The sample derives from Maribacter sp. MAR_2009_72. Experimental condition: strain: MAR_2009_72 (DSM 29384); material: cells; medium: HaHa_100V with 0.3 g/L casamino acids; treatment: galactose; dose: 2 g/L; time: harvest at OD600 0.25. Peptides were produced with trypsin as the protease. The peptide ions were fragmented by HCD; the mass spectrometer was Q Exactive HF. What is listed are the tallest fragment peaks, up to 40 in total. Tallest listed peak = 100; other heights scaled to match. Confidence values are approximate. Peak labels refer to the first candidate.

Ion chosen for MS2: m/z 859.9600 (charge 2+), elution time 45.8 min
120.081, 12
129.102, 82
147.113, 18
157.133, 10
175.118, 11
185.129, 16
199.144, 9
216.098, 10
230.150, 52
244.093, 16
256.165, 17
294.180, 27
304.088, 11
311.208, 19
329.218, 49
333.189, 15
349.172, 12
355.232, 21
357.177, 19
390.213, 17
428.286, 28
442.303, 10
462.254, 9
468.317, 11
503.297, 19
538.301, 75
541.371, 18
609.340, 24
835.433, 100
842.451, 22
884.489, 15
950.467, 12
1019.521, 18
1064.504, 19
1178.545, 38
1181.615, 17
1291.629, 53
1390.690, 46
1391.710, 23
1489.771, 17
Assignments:
835.433: y7
129.102: y1-18
538.301: y4
1291.629: y11
230.150: b2
329.218: b3
1390.690: y12
1178.545: y10
428.286: b4
294.180: y2
609.340: y5
311.208: b3-18
1064.504: y9
541.371: b5
147.113: y1
1489.771: y13
1181.615: b11
884.489: b8
950.467: y8
120.081: imm F
199.144: int. VV
Interpretation: TKVVINNDPEAPFFK, 0.99
Precursor error: +0.9 ppm
Explained intensity: 72%
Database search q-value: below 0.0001
Order taken from the database: T1-K2, P9-E10, P12-F13